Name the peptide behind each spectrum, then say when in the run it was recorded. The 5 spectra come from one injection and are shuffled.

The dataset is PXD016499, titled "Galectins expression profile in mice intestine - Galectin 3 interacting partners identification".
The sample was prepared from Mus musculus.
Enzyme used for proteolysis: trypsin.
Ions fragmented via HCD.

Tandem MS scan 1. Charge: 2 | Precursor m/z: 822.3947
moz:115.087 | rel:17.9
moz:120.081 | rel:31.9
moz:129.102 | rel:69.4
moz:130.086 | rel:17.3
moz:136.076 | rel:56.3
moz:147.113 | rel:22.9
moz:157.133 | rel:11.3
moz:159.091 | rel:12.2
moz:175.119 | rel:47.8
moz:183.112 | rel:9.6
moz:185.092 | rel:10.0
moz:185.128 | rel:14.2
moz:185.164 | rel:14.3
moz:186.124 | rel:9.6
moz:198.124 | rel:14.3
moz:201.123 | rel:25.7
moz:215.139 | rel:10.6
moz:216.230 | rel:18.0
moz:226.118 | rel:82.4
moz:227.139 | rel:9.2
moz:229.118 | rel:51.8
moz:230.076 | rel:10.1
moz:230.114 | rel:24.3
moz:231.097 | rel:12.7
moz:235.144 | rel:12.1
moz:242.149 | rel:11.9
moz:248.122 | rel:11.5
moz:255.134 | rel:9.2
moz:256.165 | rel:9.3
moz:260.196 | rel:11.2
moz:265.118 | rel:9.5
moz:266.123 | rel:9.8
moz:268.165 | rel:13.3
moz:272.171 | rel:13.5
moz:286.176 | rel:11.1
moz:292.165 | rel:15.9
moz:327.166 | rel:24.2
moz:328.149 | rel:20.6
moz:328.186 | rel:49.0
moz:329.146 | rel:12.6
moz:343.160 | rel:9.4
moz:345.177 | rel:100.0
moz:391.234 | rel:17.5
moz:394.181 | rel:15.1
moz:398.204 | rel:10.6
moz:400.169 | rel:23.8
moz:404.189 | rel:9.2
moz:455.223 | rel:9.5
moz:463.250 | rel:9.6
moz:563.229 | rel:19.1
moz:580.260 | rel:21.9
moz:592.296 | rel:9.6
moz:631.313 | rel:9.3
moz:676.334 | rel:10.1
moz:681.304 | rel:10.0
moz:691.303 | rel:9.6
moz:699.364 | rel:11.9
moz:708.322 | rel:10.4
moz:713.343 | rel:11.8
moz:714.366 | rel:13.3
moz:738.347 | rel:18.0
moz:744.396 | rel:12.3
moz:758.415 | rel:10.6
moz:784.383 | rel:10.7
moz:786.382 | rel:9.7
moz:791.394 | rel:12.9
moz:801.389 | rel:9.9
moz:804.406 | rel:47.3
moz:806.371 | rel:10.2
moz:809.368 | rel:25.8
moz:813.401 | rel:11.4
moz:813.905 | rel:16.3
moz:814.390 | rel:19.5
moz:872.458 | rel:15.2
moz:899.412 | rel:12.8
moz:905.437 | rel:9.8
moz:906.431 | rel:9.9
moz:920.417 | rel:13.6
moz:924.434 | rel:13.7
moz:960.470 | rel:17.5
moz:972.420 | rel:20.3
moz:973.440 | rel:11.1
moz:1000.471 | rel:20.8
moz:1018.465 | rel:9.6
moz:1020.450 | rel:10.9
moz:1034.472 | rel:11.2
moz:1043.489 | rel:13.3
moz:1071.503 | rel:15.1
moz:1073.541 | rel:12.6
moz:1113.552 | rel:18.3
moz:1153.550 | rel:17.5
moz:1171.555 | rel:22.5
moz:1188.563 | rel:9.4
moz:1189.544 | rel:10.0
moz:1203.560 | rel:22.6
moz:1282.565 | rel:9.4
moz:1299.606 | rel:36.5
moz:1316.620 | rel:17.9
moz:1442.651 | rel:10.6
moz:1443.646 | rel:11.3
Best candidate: LDVYTQWHQQPQT
How sure: high
Interpreted peaks: 248.12 = y2, 345.18 = y3, 738.35 = y6, 924.43 = y7, 1153.55 = y9, 229.12 = b2, 328.19 = b3, 592.30 = b5, 906.43 = b7, 1043.49 = b8, 1171.56 = b9, 1299.61 = b10, 230.11 = y2-H2O, 231.10 = y2-NH3, 327.17 = y3-H2O, 328.15 = y3-NH3, 455.22 = y4-H2O, 1034.47 = y8-H2O, 1282.57 = b10-NH3, 201.12 = a2, 394.18 = int(HQQ), 580.26 = int(QWHQ), 136.08 = imm Y, 159.09 = imm W
Eluted at 56.3 min

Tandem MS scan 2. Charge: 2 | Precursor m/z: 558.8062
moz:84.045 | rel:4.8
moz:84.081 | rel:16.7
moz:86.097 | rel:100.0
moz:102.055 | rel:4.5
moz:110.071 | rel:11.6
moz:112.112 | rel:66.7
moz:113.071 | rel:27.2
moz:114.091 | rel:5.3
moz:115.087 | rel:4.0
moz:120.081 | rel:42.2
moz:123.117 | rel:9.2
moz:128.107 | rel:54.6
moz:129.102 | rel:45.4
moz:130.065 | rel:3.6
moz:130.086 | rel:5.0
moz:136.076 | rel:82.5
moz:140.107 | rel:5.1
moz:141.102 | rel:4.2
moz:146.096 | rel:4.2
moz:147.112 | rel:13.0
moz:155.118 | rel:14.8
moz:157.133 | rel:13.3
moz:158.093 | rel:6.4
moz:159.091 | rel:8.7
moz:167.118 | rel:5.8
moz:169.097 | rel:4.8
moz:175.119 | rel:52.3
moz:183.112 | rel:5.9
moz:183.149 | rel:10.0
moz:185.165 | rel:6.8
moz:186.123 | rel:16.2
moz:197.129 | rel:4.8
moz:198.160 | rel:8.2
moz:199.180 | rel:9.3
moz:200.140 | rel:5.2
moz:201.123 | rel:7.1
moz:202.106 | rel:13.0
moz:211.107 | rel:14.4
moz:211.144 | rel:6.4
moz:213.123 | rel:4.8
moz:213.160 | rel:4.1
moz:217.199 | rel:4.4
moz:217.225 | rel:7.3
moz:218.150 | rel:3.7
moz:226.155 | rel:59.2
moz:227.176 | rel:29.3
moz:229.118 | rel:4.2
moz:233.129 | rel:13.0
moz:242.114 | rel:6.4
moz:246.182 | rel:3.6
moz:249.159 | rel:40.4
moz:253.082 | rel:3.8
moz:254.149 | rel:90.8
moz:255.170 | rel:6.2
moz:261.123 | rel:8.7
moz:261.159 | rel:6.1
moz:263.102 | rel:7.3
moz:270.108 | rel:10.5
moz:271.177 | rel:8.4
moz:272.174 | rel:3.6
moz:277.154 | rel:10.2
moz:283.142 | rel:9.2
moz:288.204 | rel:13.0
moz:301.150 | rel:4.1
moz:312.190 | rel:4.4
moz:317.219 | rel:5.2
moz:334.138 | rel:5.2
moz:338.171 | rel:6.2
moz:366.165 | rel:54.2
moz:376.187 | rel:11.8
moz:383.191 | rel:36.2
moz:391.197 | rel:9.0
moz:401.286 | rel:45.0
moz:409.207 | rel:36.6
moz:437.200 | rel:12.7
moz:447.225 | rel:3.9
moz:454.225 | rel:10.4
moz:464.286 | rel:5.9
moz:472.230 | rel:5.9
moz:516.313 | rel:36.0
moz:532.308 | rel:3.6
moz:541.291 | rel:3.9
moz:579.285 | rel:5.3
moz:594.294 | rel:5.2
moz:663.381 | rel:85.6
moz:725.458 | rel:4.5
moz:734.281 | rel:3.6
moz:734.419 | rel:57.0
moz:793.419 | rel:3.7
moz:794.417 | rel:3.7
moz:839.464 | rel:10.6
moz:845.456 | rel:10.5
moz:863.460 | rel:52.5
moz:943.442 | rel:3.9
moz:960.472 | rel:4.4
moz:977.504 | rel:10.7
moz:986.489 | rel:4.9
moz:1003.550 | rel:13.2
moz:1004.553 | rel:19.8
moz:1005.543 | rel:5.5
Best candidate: (+26.02)-INEAFDLLR
How sure: fairly high
Interpreted peaks: 175.12 = y1, 288.20 = y2, 401.29 = y3, 516.31 = y4, 663.38 = y5, 734.42 = y6, 863.46 = y7, 977.50 = y8, 140.11 = b1, 254.15 = b2, 383.19 = b3, 454.23 = b4, 158.09 = y1-NH3, 271.18 = y2-NH3, 845.46 = y7-H2O, 960.47 = y8-NH3, 366.17 = b3-NH3, 437.20 = b4-NH3, 112.11 = a1, 226.16 = a2, 199.18 = int(LL-CO), 201.12 = int(DL-CO), 227.18 = int(LL), 229.12 = int(DL), 263.10 = int(FD), 334.14 = int(AFD), 376.19 = int(FDL), 447.23 = int(AFDL), 84.05 = imm E-H2O, 86.10 = imm L/I, 102.06 = imm E, 120.08 = imm F
Eluted at 87.5 min

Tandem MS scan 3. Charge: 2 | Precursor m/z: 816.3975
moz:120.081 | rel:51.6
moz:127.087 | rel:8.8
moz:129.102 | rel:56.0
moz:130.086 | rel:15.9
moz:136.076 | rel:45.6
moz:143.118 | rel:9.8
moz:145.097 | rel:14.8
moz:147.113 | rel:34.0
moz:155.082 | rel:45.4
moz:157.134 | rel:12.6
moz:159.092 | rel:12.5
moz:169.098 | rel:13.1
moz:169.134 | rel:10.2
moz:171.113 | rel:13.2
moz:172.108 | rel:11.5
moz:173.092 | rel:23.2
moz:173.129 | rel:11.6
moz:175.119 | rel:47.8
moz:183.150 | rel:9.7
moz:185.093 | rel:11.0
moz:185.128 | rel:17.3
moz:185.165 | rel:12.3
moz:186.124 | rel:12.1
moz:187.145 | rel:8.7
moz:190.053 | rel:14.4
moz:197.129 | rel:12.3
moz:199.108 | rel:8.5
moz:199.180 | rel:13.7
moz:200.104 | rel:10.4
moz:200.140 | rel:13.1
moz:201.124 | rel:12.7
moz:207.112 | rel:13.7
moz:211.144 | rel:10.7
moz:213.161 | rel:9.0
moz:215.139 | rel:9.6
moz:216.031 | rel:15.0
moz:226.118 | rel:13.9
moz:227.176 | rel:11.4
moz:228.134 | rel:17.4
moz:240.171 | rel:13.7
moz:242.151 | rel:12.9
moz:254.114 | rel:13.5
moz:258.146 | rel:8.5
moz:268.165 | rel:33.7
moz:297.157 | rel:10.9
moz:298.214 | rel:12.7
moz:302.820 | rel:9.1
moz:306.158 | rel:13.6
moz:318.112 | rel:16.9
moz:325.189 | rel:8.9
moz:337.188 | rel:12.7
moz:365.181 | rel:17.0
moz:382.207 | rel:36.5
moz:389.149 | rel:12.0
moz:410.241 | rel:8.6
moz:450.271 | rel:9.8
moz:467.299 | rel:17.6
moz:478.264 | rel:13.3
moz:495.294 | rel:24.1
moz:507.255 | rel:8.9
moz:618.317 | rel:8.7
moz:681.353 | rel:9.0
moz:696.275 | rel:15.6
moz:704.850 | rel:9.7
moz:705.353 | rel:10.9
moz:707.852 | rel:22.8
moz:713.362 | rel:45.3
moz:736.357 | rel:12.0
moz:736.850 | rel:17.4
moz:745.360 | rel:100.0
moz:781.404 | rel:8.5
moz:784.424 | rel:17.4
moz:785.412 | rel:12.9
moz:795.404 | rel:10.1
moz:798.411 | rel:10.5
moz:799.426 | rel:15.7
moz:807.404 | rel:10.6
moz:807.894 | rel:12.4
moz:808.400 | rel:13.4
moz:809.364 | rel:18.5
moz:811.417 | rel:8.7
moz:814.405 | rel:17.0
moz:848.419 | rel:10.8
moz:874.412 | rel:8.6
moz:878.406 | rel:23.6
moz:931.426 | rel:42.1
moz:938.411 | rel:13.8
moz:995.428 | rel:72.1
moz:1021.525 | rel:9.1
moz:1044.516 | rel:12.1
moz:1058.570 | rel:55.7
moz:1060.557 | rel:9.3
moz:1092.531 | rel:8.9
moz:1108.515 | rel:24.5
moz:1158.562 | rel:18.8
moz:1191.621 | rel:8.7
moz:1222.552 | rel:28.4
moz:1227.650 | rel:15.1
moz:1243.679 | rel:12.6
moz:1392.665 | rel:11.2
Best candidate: AAPGLNLGEIM(+15.99)NEMR
How sure: fairly high
Next best: AAPGLNLGEIMNEM(+15.99)R (very low)
The site of the modification is ambiguous.
Interpreted peaks (first sequence): 175.12 = y1, 306.16 = y2, 696.28 = y5, 809.36 = y6, 938.41 = y7, 995.43 = y8, 1108.52 = y9, 1222.55 = y10, 1392.67 = y12, 745.36 = y13(2+), 297.16 = b4, 410.24 = b5, 874.41 = y7-CH4SO, 931.43 = y8-CH4SO, 1044.52 = y9-CH4SO, 1158.56 = y10-CH4SO, 713.36 = y13-CH4SO(2+), 736.36 = y13-H2O(2+), 736.85 = y13-NH3(2+), 507.26 = b6-NH3, 807.40 = precursor-H2O(2+), 807.89 = precursor-NH3(2+), 226.12 = int(APG), 268.17 = int(PGL), 382.21 = int(PGLN), 495.29 = int(PGLNL), 808.40 = precursor-NH3(2+) isotope
Eluted at 70.1 min

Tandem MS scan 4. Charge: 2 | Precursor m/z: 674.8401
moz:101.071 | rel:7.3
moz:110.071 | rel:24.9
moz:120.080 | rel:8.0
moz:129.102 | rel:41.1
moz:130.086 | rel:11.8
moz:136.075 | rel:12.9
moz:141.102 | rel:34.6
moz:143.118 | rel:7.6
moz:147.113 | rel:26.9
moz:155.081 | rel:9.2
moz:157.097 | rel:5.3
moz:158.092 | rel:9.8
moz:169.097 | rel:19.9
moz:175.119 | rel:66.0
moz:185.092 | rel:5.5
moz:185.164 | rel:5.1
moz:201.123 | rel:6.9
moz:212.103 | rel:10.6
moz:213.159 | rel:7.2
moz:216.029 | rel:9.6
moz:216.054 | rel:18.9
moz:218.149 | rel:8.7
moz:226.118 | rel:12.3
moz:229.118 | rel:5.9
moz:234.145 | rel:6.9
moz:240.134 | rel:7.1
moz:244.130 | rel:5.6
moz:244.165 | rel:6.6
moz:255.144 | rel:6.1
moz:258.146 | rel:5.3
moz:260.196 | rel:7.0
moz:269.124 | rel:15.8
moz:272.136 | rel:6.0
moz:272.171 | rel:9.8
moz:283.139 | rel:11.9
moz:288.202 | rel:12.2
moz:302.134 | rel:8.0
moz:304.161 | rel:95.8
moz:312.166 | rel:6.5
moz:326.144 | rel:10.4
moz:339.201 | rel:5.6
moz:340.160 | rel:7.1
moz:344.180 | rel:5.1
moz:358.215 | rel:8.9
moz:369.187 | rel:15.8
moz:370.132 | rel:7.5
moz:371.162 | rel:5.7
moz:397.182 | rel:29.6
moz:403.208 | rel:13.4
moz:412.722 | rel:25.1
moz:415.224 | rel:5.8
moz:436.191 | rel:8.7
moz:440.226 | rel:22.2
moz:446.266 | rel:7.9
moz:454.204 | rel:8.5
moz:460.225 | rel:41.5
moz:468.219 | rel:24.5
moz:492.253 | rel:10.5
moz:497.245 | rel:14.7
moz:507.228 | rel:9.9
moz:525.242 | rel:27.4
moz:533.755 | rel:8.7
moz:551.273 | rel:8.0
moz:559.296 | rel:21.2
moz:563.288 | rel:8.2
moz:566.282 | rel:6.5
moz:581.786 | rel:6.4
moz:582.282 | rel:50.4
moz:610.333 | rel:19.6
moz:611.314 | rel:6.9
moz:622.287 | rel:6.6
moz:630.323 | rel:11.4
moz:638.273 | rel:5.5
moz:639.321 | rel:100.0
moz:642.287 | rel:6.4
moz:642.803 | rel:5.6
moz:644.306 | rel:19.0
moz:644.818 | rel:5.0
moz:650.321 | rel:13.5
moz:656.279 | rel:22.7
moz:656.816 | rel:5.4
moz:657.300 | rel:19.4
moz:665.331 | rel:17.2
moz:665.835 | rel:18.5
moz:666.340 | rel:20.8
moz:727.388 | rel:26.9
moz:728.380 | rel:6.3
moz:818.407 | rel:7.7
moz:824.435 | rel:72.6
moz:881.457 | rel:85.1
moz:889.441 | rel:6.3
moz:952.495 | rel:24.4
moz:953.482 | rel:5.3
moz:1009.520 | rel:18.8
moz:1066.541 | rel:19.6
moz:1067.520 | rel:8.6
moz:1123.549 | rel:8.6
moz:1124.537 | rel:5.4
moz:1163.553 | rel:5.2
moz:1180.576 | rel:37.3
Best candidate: APGGGGAGPPAVGGGGGR
How sure: high
Interpreted peaks: 175.12 = y1, 403.21 = y5, 460.23 = y6, 559.30 = y7, 630.32 = y8, 727.39 = y9, 824.44 = y10, 412.72 = y10(2+), 881.46 = y11, 952.50 = y12, 1009.52 = y13, 1066.54 = y14, 1123.55 = y15, 1180.58 = y16, 639.32 = y17(2+), 169.10 = b2, 226.12 = b3, 283.14 = b4, 340.16 = b5, 397.18 = b6, 468.22 = b7, 525.24 = b8, 622.29 = b9, 889.44 = b12, 158.09 = y1-NH3, 272.14 = y3-NH3, 1163.55 = y16-NH3, 582.28 = y16-NH3(2+), 507.23 = b8-H2O, 141.10 = a2, 255.14 = a4, 312.17 = a5, 369.19 = a6, 440.23 = a7, 497.25 = a8, 665.84 = precursor-H2O(2+), 129.10 = int(VG-CO), 155.08 = int(PG), 157.10 = int(VG), 212.10 = int(PGG), 269.12 = int(PGGG), 326.14 = int(PGGGG), 666.34 = precursor-H2O(2+) isotope
Eluted at 28.1 min

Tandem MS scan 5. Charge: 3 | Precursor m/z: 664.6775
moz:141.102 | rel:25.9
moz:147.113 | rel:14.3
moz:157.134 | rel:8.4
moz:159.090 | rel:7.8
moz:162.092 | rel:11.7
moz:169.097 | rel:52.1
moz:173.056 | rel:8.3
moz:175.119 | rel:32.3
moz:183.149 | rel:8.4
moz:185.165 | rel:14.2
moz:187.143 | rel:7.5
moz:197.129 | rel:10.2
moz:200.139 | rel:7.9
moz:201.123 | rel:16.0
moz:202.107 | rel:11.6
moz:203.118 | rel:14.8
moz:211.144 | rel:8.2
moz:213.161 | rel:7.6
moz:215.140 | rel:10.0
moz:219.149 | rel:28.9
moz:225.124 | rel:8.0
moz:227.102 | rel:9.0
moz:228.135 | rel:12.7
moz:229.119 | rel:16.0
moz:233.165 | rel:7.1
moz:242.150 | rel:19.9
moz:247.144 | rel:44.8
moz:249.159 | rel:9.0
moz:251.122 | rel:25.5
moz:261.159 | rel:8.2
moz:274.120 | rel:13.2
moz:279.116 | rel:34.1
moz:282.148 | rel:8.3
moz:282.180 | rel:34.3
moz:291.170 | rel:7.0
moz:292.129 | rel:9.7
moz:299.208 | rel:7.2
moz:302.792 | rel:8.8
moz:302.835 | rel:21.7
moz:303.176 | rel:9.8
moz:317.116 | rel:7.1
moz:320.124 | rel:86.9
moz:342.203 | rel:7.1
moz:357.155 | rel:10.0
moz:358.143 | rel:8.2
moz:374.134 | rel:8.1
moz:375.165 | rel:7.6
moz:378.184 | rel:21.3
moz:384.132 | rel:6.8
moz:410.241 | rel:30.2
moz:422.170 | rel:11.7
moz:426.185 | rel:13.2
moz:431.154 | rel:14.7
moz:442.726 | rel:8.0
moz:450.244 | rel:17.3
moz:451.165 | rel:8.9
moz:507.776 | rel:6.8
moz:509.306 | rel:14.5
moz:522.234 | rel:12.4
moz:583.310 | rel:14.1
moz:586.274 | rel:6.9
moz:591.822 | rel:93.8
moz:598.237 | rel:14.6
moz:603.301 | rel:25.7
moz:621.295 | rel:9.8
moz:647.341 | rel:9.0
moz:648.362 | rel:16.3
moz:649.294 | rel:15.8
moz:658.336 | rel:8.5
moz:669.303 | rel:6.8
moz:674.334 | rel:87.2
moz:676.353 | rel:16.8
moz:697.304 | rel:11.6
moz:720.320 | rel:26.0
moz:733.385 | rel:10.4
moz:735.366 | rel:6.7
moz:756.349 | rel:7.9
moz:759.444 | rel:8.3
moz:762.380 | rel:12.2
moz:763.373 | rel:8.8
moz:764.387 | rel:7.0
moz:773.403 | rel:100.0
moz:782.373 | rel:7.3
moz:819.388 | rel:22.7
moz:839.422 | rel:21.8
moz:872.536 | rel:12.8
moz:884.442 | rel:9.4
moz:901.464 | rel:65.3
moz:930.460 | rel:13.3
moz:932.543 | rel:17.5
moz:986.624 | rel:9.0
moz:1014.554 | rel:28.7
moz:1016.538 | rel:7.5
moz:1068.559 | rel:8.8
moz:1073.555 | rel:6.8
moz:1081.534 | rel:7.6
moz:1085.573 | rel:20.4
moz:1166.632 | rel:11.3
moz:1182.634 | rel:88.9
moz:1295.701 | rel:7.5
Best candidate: GDFMFVIPALQVAH(+15.99)FQR
How sure: fairly high
Interpreted peaks: 175.12 = y1, 303.18 = y2, 450.24 = y3, 603.30 = y4, 674.33 = y5, 773.40 = y6, 901.46 = y7, 1014.55 = y8, 507.78 = y8(2+), 1085.57 = y9, 1182.63 = y10, 591.82 = y10(2+), 1295.70 = y11, 648.36 = y11(2+), 173.06 = b2, 320.12 = b3, 451.17 = b4, 598.24 = b5, 697.30 = b6, 586.27 = y4-NH3, 884.44 = y7-NH3, 442.73 = y7-NH3(2+), 1068.56 = y9-NH3, 583.31 = y10-NH3(2+), 1073.56 = b10-H2O, 763.37 = b14-NH3(2+), 292.13 = a3, 669.30 = a6, 141.10 = int(PA-CO), 169.10 = int(PA), 183.15 = int(IP-CO), 185.17 = int(VI-CO), 200.14 = int(QV-CO), 211.14 = int(IP), 213.16 = int(VI), 219.15 = int(FV-CO), 228.14 = int(QV), 242.15 = int(LQ), 247.14 = int(FV), 251.12 = int(FM-CO), 279.12 = int(FM), 282.18 = int(IPA), 378.18 = int(MFV), 410.24 = int(PALQ), 426.19 = int(FMF), 509.31 = int(PALQV)
Eluted at 104.2 min